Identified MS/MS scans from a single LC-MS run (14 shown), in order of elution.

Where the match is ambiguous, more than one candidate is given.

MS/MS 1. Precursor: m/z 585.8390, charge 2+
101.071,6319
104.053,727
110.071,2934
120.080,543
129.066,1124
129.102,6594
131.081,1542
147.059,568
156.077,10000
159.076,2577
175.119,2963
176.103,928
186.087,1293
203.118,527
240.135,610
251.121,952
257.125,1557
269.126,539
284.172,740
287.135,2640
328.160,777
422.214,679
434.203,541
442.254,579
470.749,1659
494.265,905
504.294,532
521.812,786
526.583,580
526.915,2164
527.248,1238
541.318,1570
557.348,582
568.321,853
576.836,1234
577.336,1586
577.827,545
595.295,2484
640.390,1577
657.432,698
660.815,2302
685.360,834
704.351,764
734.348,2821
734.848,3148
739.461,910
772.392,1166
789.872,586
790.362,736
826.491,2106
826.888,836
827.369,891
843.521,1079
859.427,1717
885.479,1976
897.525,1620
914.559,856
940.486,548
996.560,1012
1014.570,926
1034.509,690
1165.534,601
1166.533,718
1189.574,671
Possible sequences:
1) GAQASVVVQRR (90%)
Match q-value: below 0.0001
Peak labels: 101.07 (a(2)), 175.12 (y(1)), 287.14 (int(QAS)), 826.49 (y(7)-NH3), 897.53 (y(8)-NH3), 577.34 (precursor-NH3++), 640.39 (y(5)-NH3), 541.32 (y(4)-NH3), 257.13 (b(3)), 576.84 (precursor-H2O++), 129.07 (b(2)), 843.52 (y(7)), 996.56 (b(10)), 739.46 (y(6)-NH3), 914.56 (y(8)), 521.81 (y(9)++), 328.16 (b(4)), 442.25 (y(3)-NH3), 269.13 (int(QAS-H2O))

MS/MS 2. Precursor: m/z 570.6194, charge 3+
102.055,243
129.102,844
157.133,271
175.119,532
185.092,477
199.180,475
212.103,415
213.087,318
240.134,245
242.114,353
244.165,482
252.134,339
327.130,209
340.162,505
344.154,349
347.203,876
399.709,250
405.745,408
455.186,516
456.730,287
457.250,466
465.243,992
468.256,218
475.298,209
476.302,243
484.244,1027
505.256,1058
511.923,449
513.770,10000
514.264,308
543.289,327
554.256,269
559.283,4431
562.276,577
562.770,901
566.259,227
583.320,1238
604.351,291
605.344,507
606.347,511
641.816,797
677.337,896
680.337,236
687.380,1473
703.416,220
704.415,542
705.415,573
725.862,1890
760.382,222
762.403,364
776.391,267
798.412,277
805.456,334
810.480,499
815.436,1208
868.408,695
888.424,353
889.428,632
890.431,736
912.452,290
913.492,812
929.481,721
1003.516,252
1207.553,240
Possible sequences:
1) ASTPAWNRQDPQNPK (90%)
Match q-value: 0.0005
Peak labels: 725.86 (y(12)++), 583.32 (y(5)), 484.24 (y(12)+++), 677.34 (y(11)++), 129.10 (y(1)-H2O), 641.82 (y(10)++), 244.17 (y(2)), 242.11 (b(3)-H2O), 776.39 (y(13)++), 1207.55 (b(11)-NH3), 680.34 (y(6)-H2O), 468.26 (y(4)-H2O)

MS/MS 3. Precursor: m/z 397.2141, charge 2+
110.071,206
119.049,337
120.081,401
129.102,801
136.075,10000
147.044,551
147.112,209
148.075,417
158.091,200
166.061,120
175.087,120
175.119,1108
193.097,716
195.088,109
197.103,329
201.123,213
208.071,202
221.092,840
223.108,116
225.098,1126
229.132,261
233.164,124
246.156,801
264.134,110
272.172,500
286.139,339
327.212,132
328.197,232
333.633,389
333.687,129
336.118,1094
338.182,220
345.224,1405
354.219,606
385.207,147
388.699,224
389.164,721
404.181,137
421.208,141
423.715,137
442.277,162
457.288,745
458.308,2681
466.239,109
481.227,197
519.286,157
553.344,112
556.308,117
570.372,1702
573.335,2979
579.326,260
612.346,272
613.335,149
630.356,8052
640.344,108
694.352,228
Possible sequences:
1) YGDLVAR (99%)
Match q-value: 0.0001
Peak labels: 136.08 (immonium Y), 630.36 (y(6)), 573.34 (y(5)), 458.31 (y(4)), 345.22 (y(3)), 175.12 (y(1)), 336.12 (b(3)), 221.09 (b(2)), 246.16 (y(2)), 193.10 (a(2)), 286.14 (int(GDL)), 612.35 (y(6)-H2O), 229.13 (y(2)-NH3), 328.20 (y(3)-NH3), 388.70 (precursor-NH3++), 158.09 (y(1)-NH3), 613.34 (y(6)-NH3), 385.21 (int(GDLV)), 327.21 (y(3)-H2O), 556.31 (y(5)-NH3)

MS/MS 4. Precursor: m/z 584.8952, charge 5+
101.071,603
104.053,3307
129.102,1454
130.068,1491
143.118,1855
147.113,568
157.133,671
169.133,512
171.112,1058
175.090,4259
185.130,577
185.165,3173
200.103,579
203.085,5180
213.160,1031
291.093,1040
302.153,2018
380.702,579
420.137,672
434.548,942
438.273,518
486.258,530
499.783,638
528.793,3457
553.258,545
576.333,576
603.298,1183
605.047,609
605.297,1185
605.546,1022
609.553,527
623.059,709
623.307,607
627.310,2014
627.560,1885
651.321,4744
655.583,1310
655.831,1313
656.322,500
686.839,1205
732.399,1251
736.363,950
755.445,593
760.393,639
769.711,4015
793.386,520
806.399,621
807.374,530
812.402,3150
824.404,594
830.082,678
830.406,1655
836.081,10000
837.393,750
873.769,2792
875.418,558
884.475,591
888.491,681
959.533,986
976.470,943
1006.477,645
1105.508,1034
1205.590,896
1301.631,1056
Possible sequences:
1) MAVIAQTQERYEKAPVETDEQRAEK (99%)
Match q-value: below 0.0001
Peak labels: 836.08 (y(21)+++), 203.09 (b(2)), 651.32 (y(11)++), 175.09 (a(2)), 769.71 (y(19)+++), 104.05 (immonium M), 185.17 (int(VI-CO)), 812.40 (y(20)+++), 873.77 (y(22)+++), 302.15 (b(3)), 143.12 (int(AV-CO)), 130.07 (y(2)-NH3++), 129.10 (y(1)-H2O), 686.84 (y(12)++), 171.11 (int(AV)), 1301.63 (y(11)), 1105.51 (y(9)), 213.16 (int(VI)), 976.47 (y(8)), 434.55 (y(11)+++), 157.13 (int(IA-CO)), 760.39 (y(6)), 806.40 (y(14)-H2O++), 101.07 (immonium Q), 200.10 (int(AQ)), 380.70 (y(6)++), 185.13 (int(IA)), 147.11 (y(1)), 875.42 (y(7)), 553.26 (y(9)++)

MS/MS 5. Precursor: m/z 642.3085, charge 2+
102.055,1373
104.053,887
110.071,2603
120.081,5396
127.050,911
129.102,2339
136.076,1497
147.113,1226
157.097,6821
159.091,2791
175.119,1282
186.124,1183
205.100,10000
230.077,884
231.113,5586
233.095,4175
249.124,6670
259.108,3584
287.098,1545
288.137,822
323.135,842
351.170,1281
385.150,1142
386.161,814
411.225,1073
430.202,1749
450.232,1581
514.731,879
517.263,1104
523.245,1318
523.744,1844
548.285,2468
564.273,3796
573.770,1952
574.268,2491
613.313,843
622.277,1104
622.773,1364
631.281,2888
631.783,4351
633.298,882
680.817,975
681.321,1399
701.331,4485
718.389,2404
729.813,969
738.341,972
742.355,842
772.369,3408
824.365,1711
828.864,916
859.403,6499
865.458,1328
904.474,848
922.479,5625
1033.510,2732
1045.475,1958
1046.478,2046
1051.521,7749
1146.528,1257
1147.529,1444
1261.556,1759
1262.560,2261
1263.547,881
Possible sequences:
1) TMEGFGIHTYK (99%)
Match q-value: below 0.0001
Peak labels: 205.10 (a(2)), 1051.52 (y(9)), 922.48 (y(8)), 120.08 (immonium F), 233.10 (b(2)), 1033.51 (y(9)-H2O), 110.07 (immonium H), 548.29 (y(4)), 718.39 (y(6)), 129.10 (y(1)-H2O), 136.08 (immonium Y), 102.06 (immonium E), 865.46 (y(7)), 147.11 (y(1)), 517.26 (y(9)-H2O++), 411.23 (y(3)), 104.05 (immonium M), 633.30 (precursor-H2O++), 904.47 (y(8)-H2O)

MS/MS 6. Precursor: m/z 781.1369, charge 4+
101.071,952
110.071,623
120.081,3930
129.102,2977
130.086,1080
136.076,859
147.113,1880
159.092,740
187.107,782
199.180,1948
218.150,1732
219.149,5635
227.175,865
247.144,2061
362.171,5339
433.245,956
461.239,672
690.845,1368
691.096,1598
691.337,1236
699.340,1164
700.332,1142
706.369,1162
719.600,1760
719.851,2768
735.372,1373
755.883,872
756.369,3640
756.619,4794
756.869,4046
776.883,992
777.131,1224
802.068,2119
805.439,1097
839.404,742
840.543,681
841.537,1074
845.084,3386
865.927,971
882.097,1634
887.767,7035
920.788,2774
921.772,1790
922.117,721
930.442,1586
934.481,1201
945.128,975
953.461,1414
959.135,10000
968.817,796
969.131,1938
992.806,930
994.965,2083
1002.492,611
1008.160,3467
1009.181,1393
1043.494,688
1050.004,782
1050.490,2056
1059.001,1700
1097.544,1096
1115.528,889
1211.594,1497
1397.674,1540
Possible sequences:
1) VFDVQEAEKRQSQAAAEEVMRQCQAAAK (90%)
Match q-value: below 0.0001
Peak labels: 959.14 (y(26)+++), 887.77 (y(24)+++), 219.15 (a(2)), 362.17 (b(3)), 756.62 (y(27)++++ iso1), 756.87 (y(27)++++ iso2), 120.08 (immonium F), 756.37 (y(27)++++), 1008.16 (y(27)+++), 845.08 (y(23)+++), 129.10 (y(1)-H2O), 920.79 (y(25)+++), 719.85 (y(26)++++ iso1), 802.07 (y(22)+++), 247.14 (b(2)), 147.11 (y(1)), 719.60 (y(26)++++), 218.15 (y(2)), 691.10 (y(25)++++ iso1), 735.37 (y(20)+++), 690.85 (y(25)++++), 777.13 (precursor-NH3++++ iso1), 700.33 (b(6)-H2O), 130.09 (y(1)-NH3), 776.88 (precursor-NH3++++), 433.25 (a(4)), 101.07 (immonium Q), 1115.53 (b(20)-NH3++), 1050.00 (b(19)-NH3++), 461.24 (b(4))

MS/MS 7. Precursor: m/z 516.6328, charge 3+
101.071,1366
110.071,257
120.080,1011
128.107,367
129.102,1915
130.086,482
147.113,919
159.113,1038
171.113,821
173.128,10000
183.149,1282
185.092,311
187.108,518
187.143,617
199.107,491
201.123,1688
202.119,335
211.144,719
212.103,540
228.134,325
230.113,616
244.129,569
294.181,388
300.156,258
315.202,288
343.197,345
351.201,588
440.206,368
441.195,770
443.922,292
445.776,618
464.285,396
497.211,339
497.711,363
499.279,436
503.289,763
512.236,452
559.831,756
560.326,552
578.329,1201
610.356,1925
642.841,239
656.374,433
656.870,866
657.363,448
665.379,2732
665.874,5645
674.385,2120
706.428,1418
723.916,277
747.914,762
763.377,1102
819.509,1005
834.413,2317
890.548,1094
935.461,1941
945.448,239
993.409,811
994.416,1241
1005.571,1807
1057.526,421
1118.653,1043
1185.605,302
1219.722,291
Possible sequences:
1) TVQTLDALKNLGFK (99%)
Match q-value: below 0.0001
Peak labels: 173.13 (a(2)), 665.87 (y(12)-NH3++), 665.38 (y(12)-H2O++), 674.39 (y(12)++), 610.36 (y(11)++), 129.10 (y(1)-H2O), 1005.57 (y(9)), 201.12 (b(2)), 706.43 (y(6)), 101.07 (immonium Q), 578.33 (y(5)), 890.55 (y(8)), 1118.65 (y(10)), 120.08 (immonium F), 819.51 (y(7)), 147.11 (y(1)), 171.11 (int(LG)), 503.29 (y(9)++), 559.83 (y(10)++), 445.78 (y(8)++), 230.11 (int(QT)), 351.20 (y(3)), 212.10 (int(QT-H2O)), 130.09 (y(1)-NH3), 464.29 (y(4)), 294.18 (y(2)), 343.20 (int(QTL)), 202.12 (int(QT-CO)), 228.13 (int(VQ)), 723.92 (y(13)++), 300.16 (int(LDA))

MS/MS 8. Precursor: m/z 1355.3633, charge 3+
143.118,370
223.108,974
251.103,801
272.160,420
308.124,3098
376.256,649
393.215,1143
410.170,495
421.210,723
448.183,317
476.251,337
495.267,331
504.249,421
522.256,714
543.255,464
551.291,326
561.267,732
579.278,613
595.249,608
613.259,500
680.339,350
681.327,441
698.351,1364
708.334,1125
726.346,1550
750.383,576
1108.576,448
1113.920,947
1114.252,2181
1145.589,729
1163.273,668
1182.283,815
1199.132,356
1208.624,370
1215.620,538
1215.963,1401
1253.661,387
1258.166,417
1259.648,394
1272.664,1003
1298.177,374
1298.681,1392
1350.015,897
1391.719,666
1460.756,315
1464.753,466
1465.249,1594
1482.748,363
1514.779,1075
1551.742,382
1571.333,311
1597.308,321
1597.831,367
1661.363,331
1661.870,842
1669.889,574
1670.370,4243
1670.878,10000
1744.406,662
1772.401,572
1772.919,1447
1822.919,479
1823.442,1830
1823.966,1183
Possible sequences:
1) SYGITGFPTLVFADAQGRPVHTVVGYANPAQVMQDTKK (90%)
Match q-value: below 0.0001
Peak labels: 308.12 (b(3)), 726.35 (b(7)), 698.35 (a(7)), 393.22 (a(4)), 708.33 (b(7)-H2O), 223.11 (a(2)), 1661.87 (y(31)-NH3++ iso1), 251.10 (b(2)), 561.27 (b(6)-H2O), 1145.59 (y(10)), 421.21 (b(4)), 522.26 (b(5)), 376.26 (y(3)), 579.28 (b(6)), 750.38 (y(6)), 1464.75 (y(27)++), 504.25 (b(5)-H2O), 272.16 (int(GIT)), 1259.65 (y(11)), 1253.66 (y(23)-H2O++), 1298.18 (y(24)++), 1199.13 (b(23)-H2O++), 1661.36 (y(31)-NH3++)

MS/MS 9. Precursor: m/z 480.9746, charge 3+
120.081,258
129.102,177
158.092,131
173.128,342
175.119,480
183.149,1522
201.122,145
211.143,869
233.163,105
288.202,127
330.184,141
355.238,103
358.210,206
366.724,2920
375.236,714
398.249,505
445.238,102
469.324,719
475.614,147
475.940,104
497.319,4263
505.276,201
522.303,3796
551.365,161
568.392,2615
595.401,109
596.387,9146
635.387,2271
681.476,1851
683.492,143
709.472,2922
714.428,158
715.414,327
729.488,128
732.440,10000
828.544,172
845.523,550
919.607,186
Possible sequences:
1) RLAGVVLPLFSLR (99%)
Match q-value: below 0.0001
Peak labels: 732.44 (y(6)), 596.39 (b(6)), 497.32 (b(5)), 522.30 (y(4)), 709.47 (b(7)), 366.72 (y(6)++), 568.39 (a(6)), 635.39 (y(5)), 681.48 (a(7)), 183.15 (int(LP-CO)), 211.14 (int(LP)), 469.32 (a(5)), 375.24 (y(3)), 845.52 (y(7)), 398.25 (b(4)), 175.12 (y(1)), 173.13 (int(SL-CO)), 715.41 (y(6)-NH3), 120.08 (immonium F), 358.21 (y(3)-NH3), 505.28 (y(4)-NH3), 919.61 (b(9)), 714.43 (y(6)-H2O), 201.12 (int(SL)), 158.09 (y(1)-NH3), 288.20 (y(2)), 355.24 (b(7)++)

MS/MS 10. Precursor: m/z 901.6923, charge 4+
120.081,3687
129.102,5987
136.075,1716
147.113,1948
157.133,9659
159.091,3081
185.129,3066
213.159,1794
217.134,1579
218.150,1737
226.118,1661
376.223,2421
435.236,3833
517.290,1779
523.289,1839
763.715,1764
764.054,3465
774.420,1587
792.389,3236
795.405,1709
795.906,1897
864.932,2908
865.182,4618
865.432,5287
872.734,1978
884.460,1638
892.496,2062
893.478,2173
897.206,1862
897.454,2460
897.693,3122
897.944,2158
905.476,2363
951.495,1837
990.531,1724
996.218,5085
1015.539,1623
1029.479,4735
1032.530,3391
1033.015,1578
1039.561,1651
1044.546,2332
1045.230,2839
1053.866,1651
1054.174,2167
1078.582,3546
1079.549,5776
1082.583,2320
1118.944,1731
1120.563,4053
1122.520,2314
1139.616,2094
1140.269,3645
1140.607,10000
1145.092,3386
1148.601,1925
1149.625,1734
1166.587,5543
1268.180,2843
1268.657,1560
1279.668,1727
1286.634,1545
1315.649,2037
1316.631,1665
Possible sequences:
1) FPSISAQKEHARDVSDCADWLVDKLSGMGLEAK (90%)
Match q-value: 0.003
Peak labels: 129.10 (y(1)-H2O), 865.43 (y(32)++++ iso2), 1029.48 (b(19)++), 865.18 (y(32)++++ iso1), 1120.56 (y(31)+++), 120.08 (immonium F), 792.39 (y(8)), 159.09 (immonium W), 864.93 (y(32)++++), 897.45 (precursor-NH3++++), 905.48 (y(9)), 1122.52 (b(20)++), 147.11 (y(1)), 1148.60 (y(11)), 897.21 (precursor-H2O++++), 517.29 (y(5)), 218.15 (y(2)), 217.13 (a(2))

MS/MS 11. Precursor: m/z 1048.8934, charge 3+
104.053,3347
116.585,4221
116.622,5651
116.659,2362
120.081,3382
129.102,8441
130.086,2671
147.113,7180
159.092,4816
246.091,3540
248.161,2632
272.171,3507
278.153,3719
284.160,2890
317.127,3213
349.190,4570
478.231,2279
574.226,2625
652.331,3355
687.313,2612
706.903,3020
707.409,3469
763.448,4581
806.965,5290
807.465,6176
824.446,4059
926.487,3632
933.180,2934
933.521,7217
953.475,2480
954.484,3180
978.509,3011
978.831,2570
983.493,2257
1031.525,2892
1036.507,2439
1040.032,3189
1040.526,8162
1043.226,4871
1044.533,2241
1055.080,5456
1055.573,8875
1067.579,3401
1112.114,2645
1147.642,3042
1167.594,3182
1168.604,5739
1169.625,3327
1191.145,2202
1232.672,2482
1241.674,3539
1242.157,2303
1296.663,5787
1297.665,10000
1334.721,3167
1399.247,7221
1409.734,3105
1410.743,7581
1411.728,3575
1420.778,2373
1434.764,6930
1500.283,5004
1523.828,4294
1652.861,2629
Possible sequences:
1) MTDRRIVITGIGVISPLGNDLASTWEAMK (90%)
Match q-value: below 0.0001
Peak labels: 1055.57 (b(20)++ iso1), 129.10 (y(1)-H2O), 933.52 (y(26)+++ iso1), 147.11 (y(1)), 807.47 (b(15)++ iso1), 1055.08 (b(20)++), 806.97 (b(15)++), 1043.23 (precursor-NH3+++), 159.09 (immonium W), 763.45 (b(14)++), 349.19 (y(3)), 278.15 (y(2)), 707.41 (b(13)++ iso1), 104.05 (immonium M), 706.90 (b(13)++), 933.18 (y(26)+++), 130.09 (y(1)-NH3), 1232.67 (b(24)-NH3++), 1036.51 (y(9)), 478.23 (y(4))

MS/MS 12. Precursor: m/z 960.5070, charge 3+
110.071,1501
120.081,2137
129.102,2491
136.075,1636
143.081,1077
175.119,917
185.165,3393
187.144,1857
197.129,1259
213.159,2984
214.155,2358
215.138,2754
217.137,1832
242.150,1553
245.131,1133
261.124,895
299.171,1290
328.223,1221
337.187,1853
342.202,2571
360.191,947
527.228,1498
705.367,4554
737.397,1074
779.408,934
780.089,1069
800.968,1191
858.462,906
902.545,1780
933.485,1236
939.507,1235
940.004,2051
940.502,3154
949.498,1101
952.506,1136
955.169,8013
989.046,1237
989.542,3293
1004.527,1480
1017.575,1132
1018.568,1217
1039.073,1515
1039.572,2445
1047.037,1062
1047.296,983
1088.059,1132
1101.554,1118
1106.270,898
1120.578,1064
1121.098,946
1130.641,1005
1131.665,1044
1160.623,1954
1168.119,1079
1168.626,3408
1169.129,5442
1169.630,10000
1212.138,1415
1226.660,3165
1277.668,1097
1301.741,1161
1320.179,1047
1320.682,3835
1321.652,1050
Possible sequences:
1) QLGMNPYVVYDGLEGLIDGKIKEATR (90%)
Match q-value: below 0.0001
Peak labels: 1169.63 (y(21)++ iso2), 1169.13 (y(21)++ iso1), 1168.63 (y(21)++), 940.50 (y(17)++ iso2), 214.16 (a(2)), 940.00 (y(17)++ iso1), 902.55 (y(8)), 136.08 (immonium Y), 242.15 (b(2)), 527.23 (b(5)-NH3), 299.17 (b(3)), 989.05 (y(18)++), 939.51 (y(17)++), 1017.58 (y(9)), 1130.64 (y(10)), 175.12 (y(1))

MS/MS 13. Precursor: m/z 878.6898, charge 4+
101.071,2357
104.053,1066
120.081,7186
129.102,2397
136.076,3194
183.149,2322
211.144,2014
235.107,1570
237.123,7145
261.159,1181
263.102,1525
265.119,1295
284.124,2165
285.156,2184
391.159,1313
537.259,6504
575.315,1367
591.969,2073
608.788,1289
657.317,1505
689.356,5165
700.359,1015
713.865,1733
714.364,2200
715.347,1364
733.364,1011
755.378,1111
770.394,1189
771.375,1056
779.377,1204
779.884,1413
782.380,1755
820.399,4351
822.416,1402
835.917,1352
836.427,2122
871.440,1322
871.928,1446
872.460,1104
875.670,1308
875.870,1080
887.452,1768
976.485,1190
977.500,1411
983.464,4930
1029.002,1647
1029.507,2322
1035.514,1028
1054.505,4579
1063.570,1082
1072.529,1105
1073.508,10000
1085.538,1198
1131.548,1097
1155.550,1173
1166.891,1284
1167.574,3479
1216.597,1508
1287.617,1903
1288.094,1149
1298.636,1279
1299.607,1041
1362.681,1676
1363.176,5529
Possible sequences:
1) FDQNGLIPALAMDHITHEPLMLAYMNAESLR (90%)
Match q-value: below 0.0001
Peak labels: 120.08 (immonium F), 689.36 (y(6)), 983.46 (y(8)), 1054.51 (y(9)), 820.40 (y(7)), 1167.57 (y(10)), 136.08 (immonium Y), 101.07 (immonium Q), 285.16 (int(NGL)), 782.38 (b(21)+++), 1362.68 (y(24)++), 235.11 (a(2)), 263.10 (b(2)), 575.32 (y(5)), 391.16 (b(3)), 1298.64 (y(11)), 770.39 (b(7)-H2O), 104.05 (immonium M), 771.38 (b(7)-NH3)

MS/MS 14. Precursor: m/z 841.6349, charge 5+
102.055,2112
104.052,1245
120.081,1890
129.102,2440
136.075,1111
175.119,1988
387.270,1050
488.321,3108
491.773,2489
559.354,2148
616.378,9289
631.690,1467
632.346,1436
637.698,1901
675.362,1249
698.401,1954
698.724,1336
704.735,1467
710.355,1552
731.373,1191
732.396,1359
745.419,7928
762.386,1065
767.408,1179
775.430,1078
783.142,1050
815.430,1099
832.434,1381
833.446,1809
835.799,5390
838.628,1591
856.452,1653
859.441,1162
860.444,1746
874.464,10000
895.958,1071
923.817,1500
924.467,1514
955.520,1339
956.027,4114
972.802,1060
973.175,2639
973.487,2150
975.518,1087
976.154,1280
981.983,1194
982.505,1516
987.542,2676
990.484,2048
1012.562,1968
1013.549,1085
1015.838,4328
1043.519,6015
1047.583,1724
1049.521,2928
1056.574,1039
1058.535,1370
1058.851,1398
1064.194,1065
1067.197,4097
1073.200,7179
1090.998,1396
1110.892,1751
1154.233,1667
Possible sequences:
1) LRELKEVLSGRGGATLTELSMGMSHDFETAIEEGATLVR (90%)
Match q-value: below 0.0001
Peak labels: 874.46 (y(8)), 616.38 (y(6)), 745.42 (y(7)), 1073.20 (b(30)+++), 1015.84 (b(28)+++), 956.03 (b(18)++), 488.32 (y(4)), 1049.52 (b(29)+++), 987.54 (y(9)), 559.35 (y(5)), 102.06 (immonium E), 175.12 (y(1)), 1012.56 (b(19)++), 698.40 (b(13)++), 637.70 (b(18)+++), 120.08 (immonium F), 1110.89 (b(31)+++), 1047.58 (b(20)-NH3++), 856.45 (y(8)-H2O), 923.82 (b(26)+++), 1091.00 (y(20)++), 104.05 (immonium M), 981.98 (y(18)++), 775.43 (b(15)-H2O++), 387.27 (y(3))

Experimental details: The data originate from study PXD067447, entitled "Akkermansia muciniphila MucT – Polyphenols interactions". Sample species: Akkermansia muciniphila ATCC BAA-835. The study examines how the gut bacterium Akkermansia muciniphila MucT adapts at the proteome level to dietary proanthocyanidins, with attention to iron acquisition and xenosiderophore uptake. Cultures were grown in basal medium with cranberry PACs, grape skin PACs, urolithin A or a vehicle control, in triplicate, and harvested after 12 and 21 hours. Proteins were proteolysed with trypsin. The measurements used Orbitrap Exploris 480 as the mass spectrometer and HCD for fragmentation.